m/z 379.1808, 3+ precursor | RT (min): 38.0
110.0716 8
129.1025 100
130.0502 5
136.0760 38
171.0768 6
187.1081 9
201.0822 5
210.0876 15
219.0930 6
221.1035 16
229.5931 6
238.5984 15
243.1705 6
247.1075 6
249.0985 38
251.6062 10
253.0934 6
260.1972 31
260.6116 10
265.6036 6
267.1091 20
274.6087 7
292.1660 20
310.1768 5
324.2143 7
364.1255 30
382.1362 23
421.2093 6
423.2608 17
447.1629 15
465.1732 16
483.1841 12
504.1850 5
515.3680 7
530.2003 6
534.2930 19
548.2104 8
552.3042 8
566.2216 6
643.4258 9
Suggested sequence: EHDTTEYKL (confidence 99%)
Elemental formula: C49H74N12O19
Observed mass: 1134.521 Da
Peak identities: 110.0716 imm(H), 136.0760 imm(Y), 243.1705 y2-NH3, 249.0985 b2-H2O, 253.0934 internal HD, 260.1972 y2, 267.1091 b2, 292.1660 internal YK, 364.1255 b3-H2O, 382.1362 b3, 421.2093 internal EYK, 423.2608 y3, 465.1732 b4-H2O, 483.1841 b4, 534.2930 y4-H2O, 552.3042 y4, 566.2216 b5-H2O

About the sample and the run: This sample is of Homo sapiens origin. Sample details: extract: HLA-I bound peptides (immunoprecipitation). Take into account that no protease digestion was applied to these peptides. Fragmentation: HCD; instrument: Orbitrap Fusion Lumos.